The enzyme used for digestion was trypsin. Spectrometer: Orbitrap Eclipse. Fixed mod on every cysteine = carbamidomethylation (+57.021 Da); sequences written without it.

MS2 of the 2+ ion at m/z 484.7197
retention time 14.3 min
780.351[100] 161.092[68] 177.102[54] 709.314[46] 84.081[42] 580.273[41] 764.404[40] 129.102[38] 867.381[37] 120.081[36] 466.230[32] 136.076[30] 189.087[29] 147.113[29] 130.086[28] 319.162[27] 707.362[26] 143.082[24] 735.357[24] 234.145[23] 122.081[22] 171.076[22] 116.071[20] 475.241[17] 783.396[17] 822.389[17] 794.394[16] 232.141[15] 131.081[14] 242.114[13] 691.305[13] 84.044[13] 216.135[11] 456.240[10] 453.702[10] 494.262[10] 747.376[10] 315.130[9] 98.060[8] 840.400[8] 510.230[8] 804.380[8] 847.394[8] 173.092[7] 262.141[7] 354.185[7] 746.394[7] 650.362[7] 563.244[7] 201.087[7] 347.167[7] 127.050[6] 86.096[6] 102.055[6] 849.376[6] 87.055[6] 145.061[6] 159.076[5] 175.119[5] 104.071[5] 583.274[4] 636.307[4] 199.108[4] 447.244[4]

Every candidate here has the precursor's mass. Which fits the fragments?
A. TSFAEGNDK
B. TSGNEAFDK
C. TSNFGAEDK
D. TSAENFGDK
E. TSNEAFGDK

Option: D; peptide: TSAENFGDK.

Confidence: near certain
Marked peaks: imm. E-H2O 84.044 | imm. K-NH3 84.081 | imm. N 87.055 | imm. E 102.055 | imm. F 120.081 | y1-H2O 129.102 | y1-NH3 130.086 | internal-SA-CO 131.081 | y1 147.113 | internal-SA 159.076 | a2 161.092 | b2-H2O 171.076 | internal-AE-CO 173.092 | b2 189.087 | internal-AE 201.087 | b3-H2O 242.114 | y2 262.141 | internal-AEN 315.130 | y3 319.162 | y4 466.230 | y5-NH3 563.244 | y5 580.273 | y6-H2O 691.305 | y6 709.314 | y7 780.351 | y8-H2O 849.376 | y8 867.381